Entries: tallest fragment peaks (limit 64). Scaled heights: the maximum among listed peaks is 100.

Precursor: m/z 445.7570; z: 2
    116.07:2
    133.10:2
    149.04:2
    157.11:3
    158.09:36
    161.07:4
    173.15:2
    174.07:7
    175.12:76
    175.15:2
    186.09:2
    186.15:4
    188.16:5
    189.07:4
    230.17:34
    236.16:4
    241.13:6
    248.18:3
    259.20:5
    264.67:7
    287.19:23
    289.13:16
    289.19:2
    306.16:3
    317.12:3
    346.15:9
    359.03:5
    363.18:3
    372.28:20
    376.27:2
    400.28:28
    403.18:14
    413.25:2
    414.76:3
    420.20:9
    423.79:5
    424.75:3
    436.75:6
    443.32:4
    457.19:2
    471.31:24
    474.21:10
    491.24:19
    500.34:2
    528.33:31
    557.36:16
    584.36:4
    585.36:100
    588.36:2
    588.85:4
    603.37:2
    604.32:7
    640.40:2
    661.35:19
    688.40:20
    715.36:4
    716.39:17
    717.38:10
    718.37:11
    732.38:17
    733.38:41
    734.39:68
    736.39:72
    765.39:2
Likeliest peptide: [TMT6plex]-GIAGGMR (confident)
Modifications: a TMT 6/10/11-plex tag on the N-terminus; Theoretical neutral mass: 889.5007 Da; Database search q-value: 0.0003; Protein's organism: Arabidopsis thaliana; Order not shown by the fragments: none
Peak identities:
    116.07:2 (n/a)
    133.10:2 (n/a)
    149.04:2 (n/a)
    157.11:3 (y1-H2O)
    158.09:36 (y1-NH3)
    161.07:4 (internal GM-CO)
    173.15:2 (n/a)
    174.07:7 (n/a)
    175.12:76 (y1)
    175.15:2 (n/a)
    186.09:2 (internal AGG)
    186.15:4 (n/a)
    188.16:5 (n/a)
    189.07:4 (internal GM)
    230.17:34 (intact tag)
    236.16:4 (n/a)
    241.13:6 (n/a)
    248.18:3 (n/a)
    259.20:5 (a1)
    264.67:7 (n/a)
    287.19:23 (b1)
    289.13:16 (y2-NH3)
    289.19:2 (n/a)
    306.16:3 (y2)
    317.12:3 (n/a)
    346.15:9 (y3-NH3)
    359.03:5 (n/a)
    363.18:3 (y3)
    372.28:20 (a2)
    376.27:2 (n/a)
    400.28:28 (b2)
    403.18:14 (y4-NH3)
    413.25:2 (n/a)
    414.76:3 (n/a)
    420.20:9 (y4)
    423.79:5 (n/a)
    424.75:3 (n/a)
    436.75:6 (parent-H2O^2)
    443.32:4 (a3)
    457.19:2 (n/a)
    471.31:24 (b3)
    474.21:10 (y5-NH3)
    491.24:19 (y5)
    500.34:2 (a4)
    528.33:31 (b4)
    557.36:16 (a5)
    584.36:4 (n/a)
    585.36:100 (b5)
    588.36:2 (n/a)
    588.85:4 (n/a)
    603.37:2 (n/a)
    604.32:7 (y6)
    640.40:2 (n/a)
    661.35:19 (n/a)
    688.40:20 (n/a)
    715.36:4 (n/a)
    716.39:17 (n/a)
    717.38:10 (n/a)
    718.37:11 (n/a)
    732.38:17 (n/a)
    733.38:41 (n/a)
    734.39:68 (n/a)
    736.39:72 (n/a)
    765.39:2 (n/a)

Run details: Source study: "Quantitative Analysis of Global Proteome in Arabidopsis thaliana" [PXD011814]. Biological source: Arabidopsis thaliana. Quantitative proteomics of Arabidopsis thaliana seedlings comparing the gr1 mutant with wild type. Samples were TMT 6-plex labelled, pooled and fractionated by high pH reverse-phase HPLC, so each run is one fraction of the mixed sample. Conditions of this sample: material: seedling. Peptides were produced with trypsin as the protease. Measured on Q Exactive (HCD).